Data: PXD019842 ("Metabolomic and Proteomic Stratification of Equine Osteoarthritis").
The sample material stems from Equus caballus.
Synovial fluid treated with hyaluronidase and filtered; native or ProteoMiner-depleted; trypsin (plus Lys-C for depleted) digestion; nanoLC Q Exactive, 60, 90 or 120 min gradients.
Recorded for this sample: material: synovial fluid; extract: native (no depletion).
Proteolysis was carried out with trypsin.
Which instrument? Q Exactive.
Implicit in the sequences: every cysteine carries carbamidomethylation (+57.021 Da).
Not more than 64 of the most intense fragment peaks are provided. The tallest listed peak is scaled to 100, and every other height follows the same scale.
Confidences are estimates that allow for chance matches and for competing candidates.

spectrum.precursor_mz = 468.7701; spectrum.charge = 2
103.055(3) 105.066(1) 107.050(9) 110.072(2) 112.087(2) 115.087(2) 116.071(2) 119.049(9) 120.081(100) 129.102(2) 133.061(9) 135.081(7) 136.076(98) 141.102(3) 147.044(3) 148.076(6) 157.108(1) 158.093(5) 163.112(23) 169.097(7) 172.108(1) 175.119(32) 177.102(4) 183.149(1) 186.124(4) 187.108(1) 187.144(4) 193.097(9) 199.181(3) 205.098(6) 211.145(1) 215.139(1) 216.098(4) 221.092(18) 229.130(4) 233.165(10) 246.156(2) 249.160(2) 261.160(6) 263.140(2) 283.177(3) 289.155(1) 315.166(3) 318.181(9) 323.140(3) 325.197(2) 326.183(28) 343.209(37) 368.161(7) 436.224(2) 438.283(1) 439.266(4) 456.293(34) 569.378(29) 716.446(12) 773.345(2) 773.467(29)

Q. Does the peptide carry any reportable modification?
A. Nope.

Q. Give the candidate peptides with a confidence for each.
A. YGFLLPAR
Confidence: almost certain, 99%
Alternative assignments: none

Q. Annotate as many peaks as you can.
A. {"175.12": "y1", "246.16": "y2", "343.21": "y3", "456.29": "y4", "569.38": "y5", "716.45": "y6", "773.47": "y7", "221.09": "b2", "368.16": "b3", "157.11": "y1-H2O", "158.09": "y1-NH3", "229.13": "y2-NH3", "325.20": "y3-H2O", "326.18": "y3-NH3", "438.28": "y4-H2O", "439.27": "y4-NH3", "193.10": "a2", "141.10": "internal PA-CO", "169.10": "internal PA", "177.10": "internal GF-CO", "183.15": "internal LP-CO", "205.10": "internal GF", "211.15": "internal LP", "233.17": "internal FL-CO", "261.16": "internal FL", "318.18": "internal GFL", "112.09": "Imm-R-NH3", "120.08": "Imm-F", "136.08": "Imm-Y"}

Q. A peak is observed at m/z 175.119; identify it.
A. The ion y1 accounts for m/z 175.119: the last residue (R), charge 1+.